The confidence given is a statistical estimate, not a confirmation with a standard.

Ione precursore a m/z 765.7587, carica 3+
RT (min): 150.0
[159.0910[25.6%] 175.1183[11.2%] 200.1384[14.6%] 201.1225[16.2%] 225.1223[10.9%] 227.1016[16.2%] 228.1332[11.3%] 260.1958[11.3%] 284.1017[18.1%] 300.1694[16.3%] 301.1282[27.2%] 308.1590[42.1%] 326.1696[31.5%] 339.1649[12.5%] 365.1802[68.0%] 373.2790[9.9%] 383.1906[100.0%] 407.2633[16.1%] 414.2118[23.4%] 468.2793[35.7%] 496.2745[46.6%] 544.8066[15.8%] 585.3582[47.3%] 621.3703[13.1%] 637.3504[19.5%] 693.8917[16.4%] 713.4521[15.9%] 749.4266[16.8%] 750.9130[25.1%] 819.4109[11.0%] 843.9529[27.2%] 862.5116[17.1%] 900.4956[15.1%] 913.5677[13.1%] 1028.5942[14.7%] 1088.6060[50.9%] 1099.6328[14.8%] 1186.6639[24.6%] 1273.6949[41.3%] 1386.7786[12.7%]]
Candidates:
  (pyro)-QLTGLLWNLSSADSLKPDLLK - firm, 99%
PTMs: cyclisation to pyroglutamate on the N-terminus; Precursor mass error: +0.9 ppm; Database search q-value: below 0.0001; Neutral mass: 2294.254 Da
Ion assignments: {"imm. W": 159.0910, "int. NL-CO": 200.1384, "int. LS": 201.1225, "b2": 225.1223, "int. NL": 228.1332, "y2": 260.1958, "int. LW": 300.1694, "int. WN": 301.1282, "b3-H2O": 308.1590, "b3": 326.1696, "b4-H2O": 365.1802, "y3": 373.2790, "b4": 383.1906, "int. LWN": 414.2118, "a5": 468.2793, "b5": 496.2745, "y5": 585.3582, "y12++": 637.3504, "y13++": 693.8917, "y6": 713.4521, "y14++": 750.9130, "y15++": 843.9529, "y16++": 900.4956, "y8": 913.5677, "y9": 1028.5942, "y10": 1099.6328, "y11": 1186.6639, "y12": 1273.6949, "y13": 1386.7786}

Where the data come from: Source organism: Sparus aurata. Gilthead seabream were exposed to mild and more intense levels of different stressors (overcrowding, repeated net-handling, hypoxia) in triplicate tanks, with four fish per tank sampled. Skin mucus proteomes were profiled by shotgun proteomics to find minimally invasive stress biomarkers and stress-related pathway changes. Skin mucus diluted, solubilised with DTT/EDTA buffer, cleaned up with a 2D clean-up kit, SP3 preparation, trypsin/LysC digestion; nanoLC C18 (50 cm) on Q Exactive, positive DDA top-10 HCD. Sample conditions: material: skin mucus; treatment: hypoxia. Proteins were cut into peptides with trypsin. MS instrument: Q Exactive.